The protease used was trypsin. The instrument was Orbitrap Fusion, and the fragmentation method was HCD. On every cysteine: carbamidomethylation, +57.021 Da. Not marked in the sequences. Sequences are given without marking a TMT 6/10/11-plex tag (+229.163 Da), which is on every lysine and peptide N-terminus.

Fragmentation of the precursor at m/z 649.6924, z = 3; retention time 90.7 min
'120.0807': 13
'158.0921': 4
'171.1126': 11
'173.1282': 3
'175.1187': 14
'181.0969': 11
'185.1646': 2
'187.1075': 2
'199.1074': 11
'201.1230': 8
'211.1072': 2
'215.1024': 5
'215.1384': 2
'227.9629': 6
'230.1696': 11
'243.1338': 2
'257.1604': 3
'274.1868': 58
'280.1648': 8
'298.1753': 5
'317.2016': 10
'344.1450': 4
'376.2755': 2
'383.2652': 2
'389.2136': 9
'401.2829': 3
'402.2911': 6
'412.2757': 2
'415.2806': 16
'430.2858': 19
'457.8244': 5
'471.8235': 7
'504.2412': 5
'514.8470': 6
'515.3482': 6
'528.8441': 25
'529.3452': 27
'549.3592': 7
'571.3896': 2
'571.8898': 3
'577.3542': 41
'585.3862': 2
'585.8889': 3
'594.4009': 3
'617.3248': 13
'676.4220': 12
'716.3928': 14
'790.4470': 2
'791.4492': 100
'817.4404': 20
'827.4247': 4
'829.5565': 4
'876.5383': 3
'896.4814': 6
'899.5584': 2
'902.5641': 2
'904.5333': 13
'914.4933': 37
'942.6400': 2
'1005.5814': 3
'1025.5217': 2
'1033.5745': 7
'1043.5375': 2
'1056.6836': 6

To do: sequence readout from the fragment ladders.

The precursor sits at m/z 649.6924 with charge 3+, so the neutral mass is 1946.055 Da.

y ladder from the C-terminus, baseline water + proton = 19.018:
y1 175.1187: +156.1009 = R
y2 274.1868: +99.0681 = V
y3 389.2136: +115.0268 = D
y4 504.2412: +115.0276 = D
y5 617.3248: +113.0836 = L/I
y6 716.3928: +99.0680 = V
y7 817.4404: +101.0476 = T
y8 914.4933: +97.0529 = P
y9 1043.5375: +129.0442 = E
Gap between the last y ion and the whole peptide (MH+): 903.53 = a stretch of undetermined residues

b series | from N-terminus | start H+ (1.007):
b1 317.2016: +316.1943 = S with the terminal +229.16
b2 430.2858: +113.0842 = L/I
b3 577.3542: +147.0684 = F
b4 676.4220: +99.0678 = V
b5 791.4492: +115.0272 = D
b6 904.5333: +113.0841 = L/I
b7 1033.5745: +129.0412 = E

The matched peptide reads SIFVDLEPTVIDDVR and has a calculated mass of 1946.056 Da. Telling L from I takes more than these masses.

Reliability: confident
Peaks accounted for:
120.0807  Imm-F
158.0921  y1-NH3
171.1126  int. PT-CO
173.1282  int. TV-CO
175.1187  y1
181.0969  int. PT-H2O
187.1075  int. VD-CO
199.1074  int. PT
201.1230  int. TV
215.1024  int. VD
215.1384  int. LE-CO
230.1696  cleaved tag
243.1338  int. LE
257.1604  y2-NH3
274.1868  y2
280.1648  int. PTV-H2O
298.1753  int. PTV
317.2016  b1
344.1450  int. IDD
389.2136  y3
402.2911  a2
412.2757  b2-H2O
430.2858  b2
504.2412  y4
549.3592  a3
577.3542  b3
617.3248  y5
676.4220  b4
716.3928  y6
791.4492  b5
817.4404  y7
876.5383  a6
896.4814  y8-H2O
904.5333  b6
914.4933  y8
1005.5814  a7
1025.5217  y9-H2O
1033.5745  b7
1043.5375  y9